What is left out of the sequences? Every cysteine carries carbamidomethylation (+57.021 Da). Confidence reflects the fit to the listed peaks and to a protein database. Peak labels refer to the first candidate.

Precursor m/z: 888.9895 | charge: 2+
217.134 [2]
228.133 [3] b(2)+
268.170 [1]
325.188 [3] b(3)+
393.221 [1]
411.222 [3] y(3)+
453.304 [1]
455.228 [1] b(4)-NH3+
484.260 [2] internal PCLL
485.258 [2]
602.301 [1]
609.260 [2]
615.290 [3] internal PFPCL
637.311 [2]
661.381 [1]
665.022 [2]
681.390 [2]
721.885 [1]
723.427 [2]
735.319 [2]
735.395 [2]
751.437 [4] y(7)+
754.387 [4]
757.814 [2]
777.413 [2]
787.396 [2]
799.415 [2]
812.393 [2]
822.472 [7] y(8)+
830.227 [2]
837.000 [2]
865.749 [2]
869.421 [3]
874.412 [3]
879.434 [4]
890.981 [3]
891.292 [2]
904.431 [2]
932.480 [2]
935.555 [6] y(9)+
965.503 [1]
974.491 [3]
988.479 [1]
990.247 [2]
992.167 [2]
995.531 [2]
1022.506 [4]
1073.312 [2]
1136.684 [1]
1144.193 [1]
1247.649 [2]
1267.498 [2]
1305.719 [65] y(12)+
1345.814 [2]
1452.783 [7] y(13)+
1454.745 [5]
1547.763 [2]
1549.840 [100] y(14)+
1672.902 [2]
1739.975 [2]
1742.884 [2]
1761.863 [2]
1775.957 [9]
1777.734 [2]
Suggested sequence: NIPFPCLLAGGLLTYK, 0.90
PTMs: only the fixed ones | Calculated mass: 1775.9644 Da | Precursor mass error: +0.0 ppm | Cleavages seen: 7 of 15 | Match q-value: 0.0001 | From protein: Dual E2 ubiquitin-conjugating enzyme/E3 ubiquitin-protein ligase BIRC6 (Birc6, O88738) | Measured neutral mass: 1775.964 Da | Specificity: one end was not made by the enzyme

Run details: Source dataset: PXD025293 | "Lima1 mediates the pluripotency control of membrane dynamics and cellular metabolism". Sampled organism(s): Mus musculus. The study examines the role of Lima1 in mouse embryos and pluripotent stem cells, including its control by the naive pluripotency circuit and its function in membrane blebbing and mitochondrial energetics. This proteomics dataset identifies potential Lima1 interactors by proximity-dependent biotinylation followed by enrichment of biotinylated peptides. Conditions of this sample: treatment: proximity-dependent biotinylation of Lima1 interactors; extract: anti-biotin antibody enrichment of biotinylated peptides. The enzyme used for digestion was trypsin. Spectra were acquired on timsTOF Pro. Note that fragments of known charge are reported as if singly charged.